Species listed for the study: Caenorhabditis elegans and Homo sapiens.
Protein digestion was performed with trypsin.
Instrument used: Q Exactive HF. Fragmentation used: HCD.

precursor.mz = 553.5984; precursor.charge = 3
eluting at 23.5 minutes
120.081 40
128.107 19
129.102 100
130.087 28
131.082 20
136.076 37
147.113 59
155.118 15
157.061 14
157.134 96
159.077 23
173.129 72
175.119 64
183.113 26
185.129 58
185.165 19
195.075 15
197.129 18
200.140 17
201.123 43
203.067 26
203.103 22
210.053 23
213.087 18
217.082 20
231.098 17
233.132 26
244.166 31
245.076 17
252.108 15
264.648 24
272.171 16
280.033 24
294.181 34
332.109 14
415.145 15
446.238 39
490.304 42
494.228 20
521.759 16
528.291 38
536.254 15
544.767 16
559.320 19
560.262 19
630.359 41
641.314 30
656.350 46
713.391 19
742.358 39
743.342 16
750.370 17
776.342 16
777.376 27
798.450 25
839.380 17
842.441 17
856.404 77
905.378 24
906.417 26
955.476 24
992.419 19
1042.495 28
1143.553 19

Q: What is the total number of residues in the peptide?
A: 15 residues long.

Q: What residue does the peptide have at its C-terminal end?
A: Residue: arginine (R).

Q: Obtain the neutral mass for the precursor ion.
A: 1657.773 Da, which is the difference m/z − 1.00728 multiplied by 3.

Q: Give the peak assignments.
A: 175.119 y1, 641.314 y5, 742.358 y6, 856.404 y7, 955.476 y8, 1042.495 y9, 521.759 y9^2, 1143.553 y10, 185.129 b2, 839.380 y7-17, 157.134 a2, 244.166 a3, 332.109 internal SDE

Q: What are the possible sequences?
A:
* IASDETSVNTSQNHR [99%]
Likely also present: LSETDC[Carbamidomethyl]QPR, 2+, precursor 553.25. Ions: 201.123 b2, 272.171 y2, 560.262 y4, 776.342 y6, 905.378 y7, 992.419 y8